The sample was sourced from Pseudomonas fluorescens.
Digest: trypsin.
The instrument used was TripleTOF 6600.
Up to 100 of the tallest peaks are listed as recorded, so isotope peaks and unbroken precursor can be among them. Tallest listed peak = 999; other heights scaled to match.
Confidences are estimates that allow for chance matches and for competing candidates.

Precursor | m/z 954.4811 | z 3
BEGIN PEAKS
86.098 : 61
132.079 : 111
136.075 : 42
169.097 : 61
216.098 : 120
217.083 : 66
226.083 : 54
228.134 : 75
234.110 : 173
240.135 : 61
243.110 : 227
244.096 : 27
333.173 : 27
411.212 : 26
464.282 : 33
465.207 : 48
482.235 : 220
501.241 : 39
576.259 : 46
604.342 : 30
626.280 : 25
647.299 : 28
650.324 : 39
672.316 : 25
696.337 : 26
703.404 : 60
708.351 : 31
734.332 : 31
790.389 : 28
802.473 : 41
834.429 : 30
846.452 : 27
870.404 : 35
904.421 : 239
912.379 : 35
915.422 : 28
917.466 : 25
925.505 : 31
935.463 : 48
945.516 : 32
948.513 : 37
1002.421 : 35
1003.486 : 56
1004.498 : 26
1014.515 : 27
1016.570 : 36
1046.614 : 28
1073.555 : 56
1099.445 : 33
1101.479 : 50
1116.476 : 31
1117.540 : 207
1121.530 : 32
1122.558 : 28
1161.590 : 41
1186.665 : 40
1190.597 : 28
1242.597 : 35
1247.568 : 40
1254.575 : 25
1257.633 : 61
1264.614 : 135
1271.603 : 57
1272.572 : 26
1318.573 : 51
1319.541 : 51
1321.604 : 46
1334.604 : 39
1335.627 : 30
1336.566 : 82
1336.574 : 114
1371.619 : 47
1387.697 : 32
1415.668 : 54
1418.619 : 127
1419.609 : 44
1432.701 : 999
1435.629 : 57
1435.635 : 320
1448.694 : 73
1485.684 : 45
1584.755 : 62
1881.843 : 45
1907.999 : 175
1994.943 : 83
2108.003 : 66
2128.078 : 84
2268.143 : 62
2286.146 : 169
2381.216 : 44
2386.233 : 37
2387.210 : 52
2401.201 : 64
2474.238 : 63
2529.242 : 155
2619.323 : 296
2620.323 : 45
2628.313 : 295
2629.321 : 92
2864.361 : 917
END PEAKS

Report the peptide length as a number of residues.
Residue count: 29.

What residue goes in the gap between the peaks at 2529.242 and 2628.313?
With a residue mass of 99.068, valine (V) matches the gap of 99.071.

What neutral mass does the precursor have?
The neutral mass is 2860.421 Da, from (m/z − 1.00728) × 3.

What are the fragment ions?
y2 at 234.110, y3 at 333.173, y5 at 576.259, y6 at 647.299, y7 at 734.332, y12 at 1247.568, y13 at 1334.604, y24++ at 1190.597, y27 at 2619.323, b2 at 243.110, b5 at 482.235, b7 at 650.324, b9 at 846.452, b10 at 945.516, b22 at 2128.078, b24 at 2286.146, b25 at 2401.201, b26 at 2529.242, b27 at 2628.313, y2-H2O at 216.098, y2-NH3 at 217.083, y14-H2O at 1415.668, b2-NH3 at 226.083, b5-NH3 at 465.207, b24-H2O at 2268.143, internal-PAA at 240.135, L/I immonium at 86.098, y27 13C at 2620.323, b27 13C at 2629.321

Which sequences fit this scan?
1) NQPAAPAPVVVVDGLVSSHTSTSADQVQS (almost certain)

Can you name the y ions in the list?
y2, y3, y5, y6, y7, y12, y13, y24 and y27.

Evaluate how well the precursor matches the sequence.
Calculated m/z: 954.4807; error: +0.4 ppm.

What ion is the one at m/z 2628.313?
The signal at m/z 2628.313 is annotated b27: the first 27 residues (NQPAAPAPVVVVDGLVSSHTSTSADQV), charge 1+.

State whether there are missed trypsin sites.
Missed sites: 0.